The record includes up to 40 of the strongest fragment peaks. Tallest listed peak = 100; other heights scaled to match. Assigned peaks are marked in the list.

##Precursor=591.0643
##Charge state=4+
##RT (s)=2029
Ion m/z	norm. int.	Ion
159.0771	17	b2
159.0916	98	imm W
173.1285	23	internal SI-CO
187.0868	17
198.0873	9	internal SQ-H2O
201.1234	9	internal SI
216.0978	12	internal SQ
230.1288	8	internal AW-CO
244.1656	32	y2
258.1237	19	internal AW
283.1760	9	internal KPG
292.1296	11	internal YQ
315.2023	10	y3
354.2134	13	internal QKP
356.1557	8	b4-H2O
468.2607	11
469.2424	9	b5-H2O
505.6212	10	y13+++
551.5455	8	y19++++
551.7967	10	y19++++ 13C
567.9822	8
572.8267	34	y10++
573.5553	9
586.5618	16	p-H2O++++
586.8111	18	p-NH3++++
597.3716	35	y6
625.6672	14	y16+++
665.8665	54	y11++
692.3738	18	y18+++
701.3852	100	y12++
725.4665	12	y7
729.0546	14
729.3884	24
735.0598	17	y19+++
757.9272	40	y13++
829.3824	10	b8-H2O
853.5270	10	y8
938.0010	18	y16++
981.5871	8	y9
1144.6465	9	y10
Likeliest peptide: ASQSISSWLAWYQQKPGKAPK (firm, 99%)
Chemical formula: C109H165N29O30
Calculated mass: 2360.2277 Da
Intensity explained: 90%
Bonds covered: 13 of 20
Observed mass: 2360.228 Da

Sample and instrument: Sample conditions: material: plasma. Peptides were generated by digestion with trypsin. Note that fragmentation was by HCD.